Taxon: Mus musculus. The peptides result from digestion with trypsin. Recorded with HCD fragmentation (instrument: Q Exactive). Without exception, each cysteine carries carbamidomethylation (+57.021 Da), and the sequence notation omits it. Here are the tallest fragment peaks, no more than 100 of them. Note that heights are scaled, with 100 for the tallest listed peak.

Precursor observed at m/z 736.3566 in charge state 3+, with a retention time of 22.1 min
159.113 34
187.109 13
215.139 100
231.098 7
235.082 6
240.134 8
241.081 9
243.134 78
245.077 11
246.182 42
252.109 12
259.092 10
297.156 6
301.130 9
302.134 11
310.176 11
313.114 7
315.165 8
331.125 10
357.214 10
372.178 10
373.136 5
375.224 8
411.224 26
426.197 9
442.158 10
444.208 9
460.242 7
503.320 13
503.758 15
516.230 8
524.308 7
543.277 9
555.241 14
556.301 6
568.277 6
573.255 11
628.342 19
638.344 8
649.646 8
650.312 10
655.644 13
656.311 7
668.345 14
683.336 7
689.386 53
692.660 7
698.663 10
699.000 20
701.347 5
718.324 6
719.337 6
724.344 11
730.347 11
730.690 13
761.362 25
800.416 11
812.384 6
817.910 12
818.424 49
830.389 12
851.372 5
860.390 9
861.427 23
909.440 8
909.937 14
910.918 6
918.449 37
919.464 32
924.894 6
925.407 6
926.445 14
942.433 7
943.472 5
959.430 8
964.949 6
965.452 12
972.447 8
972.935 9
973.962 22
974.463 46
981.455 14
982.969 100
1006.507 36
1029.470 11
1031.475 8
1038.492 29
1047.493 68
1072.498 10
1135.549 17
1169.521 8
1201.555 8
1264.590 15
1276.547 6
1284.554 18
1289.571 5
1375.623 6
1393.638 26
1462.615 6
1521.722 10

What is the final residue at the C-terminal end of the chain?
Lysine, written K.

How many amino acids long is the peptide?
19 residues.

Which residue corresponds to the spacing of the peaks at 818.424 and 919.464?
It works out to 101.040, which fits threonine (T) (residue mass 101.048).

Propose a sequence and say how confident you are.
{"IEENSLKEEESTEGEKEVK": "99%"}

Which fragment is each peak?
{"215.139": "a2", "231.098": "internal TE", "241.081": "internal EE-18", "243.134": "b2", "246.182": "y2", "259.092": "internal EE", "297.156": "internal NSL-18", "313.114": "internal ENS-18", "315.165": "internal NSL", "331.125": "internal ENS", "357.214": "y3-18", "372.178": "b3", "373.136": "internal EEN", "375.224": "y3", "444.208": "internal ENSL", "460.242": "y8^2+", "503.320": "y4", "503.758": "y9^2+", "516.230": "internal KEEE", "555.241": "b5-18", "568.277": "y10^2+", "573.255": "b5", "655.644": "y17^3+", "689.386": "y6", "698.663": "y18^3+", "699.000": "y18^3+ M+1", "730.347": "prec-18^3+", "730.690": "prec-17^3+", "761.362": "y13^2+", "800.416": "y7-18", "817.910": "y14^2+", "818.424": "y7", "861.427": "y15^2+", "909.440": "y16-18^2+", "909.937": "y16-17^2+", "918.449": "y16^2+", "919.464": "y8", "926.445": "b8-17", "943.472": "b8", "972.447": "b17-18^2+", "972.935": "b17-17^2+", "973.962": "y17-18^2+", "974.463": "y17-17^2+", "981.455": "b17^2+", "982.969": "y17^2+", "1006.507": "y9", "1038.492": "y18-18^2+", "1047.493": "y18^2+", "1135.549": "y10", "1201.555": "b10", "1264.590": "y11", "1375.623": "y12-18", "1393.638": "y12", "1521.722": "y13"}